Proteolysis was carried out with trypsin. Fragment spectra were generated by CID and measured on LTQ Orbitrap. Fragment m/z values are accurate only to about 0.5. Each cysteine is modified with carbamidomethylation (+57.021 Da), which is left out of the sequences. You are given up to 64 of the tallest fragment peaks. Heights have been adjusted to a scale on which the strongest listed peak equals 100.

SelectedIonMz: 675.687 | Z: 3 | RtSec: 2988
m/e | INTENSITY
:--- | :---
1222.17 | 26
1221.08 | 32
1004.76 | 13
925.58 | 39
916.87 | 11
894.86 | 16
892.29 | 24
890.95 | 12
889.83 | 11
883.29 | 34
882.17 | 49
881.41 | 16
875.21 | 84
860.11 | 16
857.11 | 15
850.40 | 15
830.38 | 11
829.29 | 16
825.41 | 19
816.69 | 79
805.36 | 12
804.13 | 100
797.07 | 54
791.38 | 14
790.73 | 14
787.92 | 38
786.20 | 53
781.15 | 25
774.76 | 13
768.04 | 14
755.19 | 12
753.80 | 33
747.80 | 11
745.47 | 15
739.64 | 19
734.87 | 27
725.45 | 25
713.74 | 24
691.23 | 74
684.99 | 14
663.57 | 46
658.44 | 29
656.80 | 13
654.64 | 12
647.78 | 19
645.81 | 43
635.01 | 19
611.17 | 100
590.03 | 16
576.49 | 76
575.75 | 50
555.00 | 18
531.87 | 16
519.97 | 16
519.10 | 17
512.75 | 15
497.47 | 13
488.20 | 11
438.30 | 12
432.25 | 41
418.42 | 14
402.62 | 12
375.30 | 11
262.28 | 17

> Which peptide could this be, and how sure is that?
1. LQNYATIAFQALDGSGLSR [0.99]

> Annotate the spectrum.
375.30 -> y3, 432.25 -> y4, 892.29 -> y17++, 590.03 -> b5, 725.45 -> b13++, 797.07 -> b15++, 882.17 -> b17++, 925.58 -> b18++, 816.69 -> b16-H2O++, 916.87 -> b18-H2O++, 402.62 -> y8++ or b7++, 438.30 -> y9++ or b8++, 519.10 -> y5 or b4, 575.75 -> y11++ or b10++, 611.17 -> y12++ or b11++, 691.23 -> y7 or b6, 753.80 -> y15++ or b14++, 786.20 -> b7-H2O or y8-H2O, 804.13 -> y8 or b7, 875.21 -> y9 or b8

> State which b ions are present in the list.
b5, b13, b15, b17 and b18.

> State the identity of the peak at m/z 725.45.
That's b13++ at m/z 725.45, in other words the first 13 residues (LQNYATIAFQALD), charge 2+.